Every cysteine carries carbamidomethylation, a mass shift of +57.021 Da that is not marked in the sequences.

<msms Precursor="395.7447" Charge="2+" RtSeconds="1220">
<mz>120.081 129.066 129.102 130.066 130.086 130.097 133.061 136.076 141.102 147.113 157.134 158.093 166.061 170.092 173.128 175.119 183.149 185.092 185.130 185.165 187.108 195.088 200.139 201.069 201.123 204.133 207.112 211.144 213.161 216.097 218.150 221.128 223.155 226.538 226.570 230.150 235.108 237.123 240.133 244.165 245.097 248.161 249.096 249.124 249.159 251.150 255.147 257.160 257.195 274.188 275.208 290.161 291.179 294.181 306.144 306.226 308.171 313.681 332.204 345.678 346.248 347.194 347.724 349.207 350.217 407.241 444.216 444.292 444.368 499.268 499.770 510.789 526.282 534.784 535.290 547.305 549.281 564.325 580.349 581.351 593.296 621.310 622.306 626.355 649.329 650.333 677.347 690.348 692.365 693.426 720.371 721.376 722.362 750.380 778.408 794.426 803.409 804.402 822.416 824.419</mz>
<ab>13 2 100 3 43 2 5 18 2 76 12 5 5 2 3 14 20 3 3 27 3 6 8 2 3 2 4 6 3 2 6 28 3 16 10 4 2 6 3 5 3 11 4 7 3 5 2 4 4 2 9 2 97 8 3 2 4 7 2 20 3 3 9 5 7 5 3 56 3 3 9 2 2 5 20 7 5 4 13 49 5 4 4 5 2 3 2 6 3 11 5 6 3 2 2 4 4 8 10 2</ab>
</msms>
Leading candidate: PLSFAKK (0.95)
PTMs: none
Molecular formula: C38H63N9O9
Mass error: -0.0 ppm
Matched intensity: 32%
Protein match: TIGR00153 family protein (Ferpe_1754, H9UE64)
Residues: 2-8
Species: Fervidobacterium pennivorans
Observed mass: 789.475 Da
Stretches of unproven order: S3-F4
Fragment annotation:
120.081 → imm(F)
129.102 → y1-H2O+
130.086 → y1-NH3+
147.113 → y1+
183.149 → a2+
211.144 → b2+
257.195 → y2-H2O+
275.208 → y2+
306.144 → int SFA
313.681 → b6-H2O++
346.248 → y3+
580.349 → y5+
626.355 → b6-H2O+
693.426 → y6+

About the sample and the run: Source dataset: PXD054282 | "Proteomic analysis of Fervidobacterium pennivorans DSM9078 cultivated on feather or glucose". In terms of species, the sample is from Fervidobacterium pennivorans DSM 9078. Conditions of this sample: strain: DSM 9078; genome: CP003260. Enzyme used for proteolysis: trypsin. Instrument = Orbitrap Exploris 480.